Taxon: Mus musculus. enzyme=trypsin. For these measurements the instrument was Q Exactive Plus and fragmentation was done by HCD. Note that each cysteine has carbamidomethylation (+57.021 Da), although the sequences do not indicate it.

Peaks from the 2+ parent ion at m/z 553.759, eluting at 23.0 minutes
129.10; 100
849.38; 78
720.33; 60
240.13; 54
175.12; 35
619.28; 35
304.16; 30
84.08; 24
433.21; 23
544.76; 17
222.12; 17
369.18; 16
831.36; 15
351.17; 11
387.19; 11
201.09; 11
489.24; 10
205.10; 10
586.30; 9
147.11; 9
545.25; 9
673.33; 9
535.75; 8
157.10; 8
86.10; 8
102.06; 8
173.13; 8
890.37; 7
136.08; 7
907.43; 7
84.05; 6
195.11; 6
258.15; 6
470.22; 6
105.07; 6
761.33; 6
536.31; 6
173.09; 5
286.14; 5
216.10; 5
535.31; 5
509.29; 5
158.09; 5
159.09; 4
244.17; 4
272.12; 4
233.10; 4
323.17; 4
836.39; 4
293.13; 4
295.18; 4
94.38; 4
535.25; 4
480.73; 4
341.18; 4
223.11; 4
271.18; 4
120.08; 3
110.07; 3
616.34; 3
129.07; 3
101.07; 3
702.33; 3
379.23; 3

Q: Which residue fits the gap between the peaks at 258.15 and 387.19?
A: A gap of 129.04 fits glutamate (E), residue mass 129.04.

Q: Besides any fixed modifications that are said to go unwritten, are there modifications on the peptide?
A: Modifications to report: none.

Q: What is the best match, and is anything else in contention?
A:
1. EKETWEER - almost certain, 99%

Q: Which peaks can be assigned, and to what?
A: 84.05 is immonium E-H2O, 84.08 is immonium K-NH3, 102.06 is a1, 158.09 is y1-NH3, 159.09 is immonium W, 175.12 is y1, 240.13 is b2-H2O, 258.15 is b2, 304.16 is y2, 369.18 is b3-H2O, 387.19 is b3, 433.21 is y3, 470.22 is b4-H2O, 480.73 is y7-NH3++, 489.24 is y7++, 544.76 is parent-H2O++, 545.25 is parent-NH3++, 619.28 is y4, 702.33 is y5-H2O, 720.33 is y5, 831.36 is y6-H2O, 849.38 is y6

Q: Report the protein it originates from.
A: Microtubule-associated protein 1A (Map1a, Q9QYR6), residues 618 to 625.